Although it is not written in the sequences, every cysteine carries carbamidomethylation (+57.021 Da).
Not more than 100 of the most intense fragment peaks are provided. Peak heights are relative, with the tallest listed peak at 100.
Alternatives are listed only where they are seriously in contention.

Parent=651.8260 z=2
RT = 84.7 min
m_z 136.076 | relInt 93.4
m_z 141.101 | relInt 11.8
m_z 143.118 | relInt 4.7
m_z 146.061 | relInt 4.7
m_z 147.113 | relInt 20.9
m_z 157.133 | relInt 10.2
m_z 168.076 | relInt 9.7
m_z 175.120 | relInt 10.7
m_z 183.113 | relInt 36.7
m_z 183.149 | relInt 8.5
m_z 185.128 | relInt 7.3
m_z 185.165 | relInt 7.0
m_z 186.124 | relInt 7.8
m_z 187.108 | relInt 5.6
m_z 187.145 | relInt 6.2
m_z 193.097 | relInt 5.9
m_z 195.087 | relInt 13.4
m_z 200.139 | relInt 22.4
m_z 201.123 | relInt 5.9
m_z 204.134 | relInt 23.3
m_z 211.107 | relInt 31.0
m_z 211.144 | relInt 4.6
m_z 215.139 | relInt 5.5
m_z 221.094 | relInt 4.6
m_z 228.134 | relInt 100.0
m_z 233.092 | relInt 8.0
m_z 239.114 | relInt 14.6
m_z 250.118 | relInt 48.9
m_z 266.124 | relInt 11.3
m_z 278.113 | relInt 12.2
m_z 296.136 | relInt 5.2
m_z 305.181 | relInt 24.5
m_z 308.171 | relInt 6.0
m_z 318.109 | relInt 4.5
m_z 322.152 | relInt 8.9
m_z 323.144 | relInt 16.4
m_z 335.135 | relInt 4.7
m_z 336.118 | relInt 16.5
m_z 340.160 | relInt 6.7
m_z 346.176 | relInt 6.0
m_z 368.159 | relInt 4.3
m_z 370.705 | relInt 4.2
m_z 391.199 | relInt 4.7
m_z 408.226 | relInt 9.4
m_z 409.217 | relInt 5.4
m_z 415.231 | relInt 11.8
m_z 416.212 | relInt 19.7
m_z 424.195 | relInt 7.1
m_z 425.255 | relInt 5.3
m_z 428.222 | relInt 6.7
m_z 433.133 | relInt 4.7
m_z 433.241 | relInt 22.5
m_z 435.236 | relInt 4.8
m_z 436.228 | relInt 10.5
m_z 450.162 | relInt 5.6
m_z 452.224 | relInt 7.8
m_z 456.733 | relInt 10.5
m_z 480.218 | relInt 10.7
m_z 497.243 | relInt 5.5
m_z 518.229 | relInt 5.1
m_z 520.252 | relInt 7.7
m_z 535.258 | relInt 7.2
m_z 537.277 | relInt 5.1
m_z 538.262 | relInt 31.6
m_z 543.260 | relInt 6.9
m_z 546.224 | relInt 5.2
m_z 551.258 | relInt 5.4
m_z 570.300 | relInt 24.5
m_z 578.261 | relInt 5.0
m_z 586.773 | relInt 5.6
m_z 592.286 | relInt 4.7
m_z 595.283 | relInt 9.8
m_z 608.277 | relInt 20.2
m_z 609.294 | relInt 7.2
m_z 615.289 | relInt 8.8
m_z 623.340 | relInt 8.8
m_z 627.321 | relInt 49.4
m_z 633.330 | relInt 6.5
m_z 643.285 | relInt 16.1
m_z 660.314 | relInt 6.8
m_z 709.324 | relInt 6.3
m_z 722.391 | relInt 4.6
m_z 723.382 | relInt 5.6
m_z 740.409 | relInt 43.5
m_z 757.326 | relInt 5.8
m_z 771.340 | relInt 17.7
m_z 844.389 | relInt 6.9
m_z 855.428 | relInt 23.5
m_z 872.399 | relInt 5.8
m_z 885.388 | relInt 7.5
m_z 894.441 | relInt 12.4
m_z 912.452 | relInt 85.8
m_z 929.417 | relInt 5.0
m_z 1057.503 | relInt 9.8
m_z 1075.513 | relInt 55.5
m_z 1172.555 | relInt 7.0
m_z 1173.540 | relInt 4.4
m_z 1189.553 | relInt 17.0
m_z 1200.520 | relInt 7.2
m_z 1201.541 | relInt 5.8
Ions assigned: y1 +K at 147.113, y2 +G at 204.134, y3 +T at 305.181, y4 +Q at 433.241, y5 +H at 570.300, y6 +G at 627.321, y7 +L at 740.409, y7++ at 370.705, y8 +D at 855.428, y8++ at 428.222, y9 +G at 912.452, y9++ at 456.733, y10 +Y at 1075.513, y10++ at 538.262, y11 +N at 1189.553, y11++ at 595.283, b2 +IN at 228.134, b3 +Y at 391.199, y2-H2O at 186.124, y2-NH3 at 187.108, y4-H2O at 415.231, y4-NH3 at 416.212, y7-H2O at 722.391, y7-NH3 at 723.382, y9-H2O at 894.441, y10-H2O at 1057.503, y11-NH3++ at 586.773, b2-NH3 at 211.107, b5-NH3 at 546.224, a2 at 200.139, int(YG-CO) at 193.097, int(GH) at 195.087, int(YG) at 221.094, int(NY-CO) at 250.118, int(HQ) at 266.124, int(NY) at 278.113, int(LGH) at 308.171, int(GHQ) at 323.144, int(NYG) at 335.135, int(YGD) at 336.118, int(GHQT) at 424.195, int(LGHQ) at 436.228, int(NYGD) at 450.162, imm(Y) at 136.076
Sequence: INYGDLGHQTGK (secure)
Modifications: none
Chemical formula: C56H87N17O19
Monoisotopic mass: 1301.6364 Da
Share of listed intensity explained: 68%
Source protein: ABC transporter, periplasmic substrate-binding protein (Rmet_1211, Q1LP29)
Location: 261-272
Protein's organism: Cupriavidus metallidurans
Precursor neutral mass: 1301.637 Da
Termini: one end was not made by the enzyme
Order not shown by the fragments: none

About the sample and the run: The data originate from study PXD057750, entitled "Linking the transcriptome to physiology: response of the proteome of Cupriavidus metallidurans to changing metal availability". The sample comes from Cupriavidus metallidurans CH34. Sample conditions: medium: Tris-buffered mineral salt medium with sodium gluconate. Proteins were cut into peptides with trypsin. Instrument: Orbitrap Exploris 480; fragmentation: HCD.